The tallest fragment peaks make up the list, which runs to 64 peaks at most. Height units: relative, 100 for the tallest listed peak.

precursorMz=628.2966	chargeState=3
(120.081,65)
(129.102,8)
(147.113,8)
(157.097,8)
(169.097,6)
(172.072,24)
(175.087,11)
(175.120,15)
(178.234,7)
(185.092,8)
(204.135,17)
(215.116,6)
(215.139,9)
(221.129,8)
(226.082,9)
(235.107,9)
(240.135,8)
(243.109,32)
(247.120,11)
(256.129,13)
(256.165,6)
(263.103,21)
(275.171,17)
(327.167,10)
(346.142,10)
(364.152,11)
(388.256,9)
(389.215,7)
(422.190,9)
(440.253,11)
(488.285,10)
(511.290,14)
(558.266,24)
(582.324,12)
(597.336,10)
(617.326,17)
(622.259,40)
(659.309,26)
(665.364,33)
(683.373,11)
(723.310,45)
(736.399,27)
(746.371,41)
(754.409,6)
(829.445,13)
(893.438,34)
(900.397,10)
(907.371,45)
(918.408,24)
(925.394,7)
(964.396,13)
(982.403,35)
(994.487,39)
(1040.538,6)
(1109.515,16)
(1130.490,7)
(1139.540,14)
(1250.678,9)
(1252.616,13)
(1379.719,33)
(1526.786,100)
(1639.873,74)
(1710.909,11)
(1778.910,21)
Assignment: SPAALAATAFGW(ox)TGNM(ox)ER (0.90)
Modified residues: oxidation on W12 and oxidation on M16; Formula: C81H123N23O27S; Intensity explained: 41%; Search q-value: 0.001; Observed mass: 1881.868 Da
Peak annotations: Imm-F = 120.081 | y6 = 723.310 | y7-H2O = 907.371 | y5 = 622.259 | y8 = 982.403 | b8-H2O = 665.364 | b9-H2O = 736.399 | y6-CH4SO = 659.309 | y8-CH4SO = 918.408 | y5-CH4SO = 558.266 | y1 = 175.120 | b6 = 511.290 | b3 = 256.129 | y8-H2O = 964.396 | b7 = 582.324 | b5 = 440.253 | b8 = 683.373 | b4 = 327.167 | b2 = 185.092 | internal PAA = 240.135 | a2 = 157.097 | y7 = 925.394 | b9 = 754.409 | internal AAL = 256.165

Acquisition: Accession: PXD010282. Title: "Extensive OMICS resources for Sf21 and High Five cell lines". Organisms in this study: Spodoptera frugiperda and Trichoplusia ni. The sample: strain: High Five; material: cells; extract: tryptic peptides, high pH reversed-phase prefractionated; method: MaxQuant Andromeda peak list, HCD FTMS. Digestion was done with trypsin. Processing: isotope clusters collapsed and converted to charge 1; other peaks left as measured.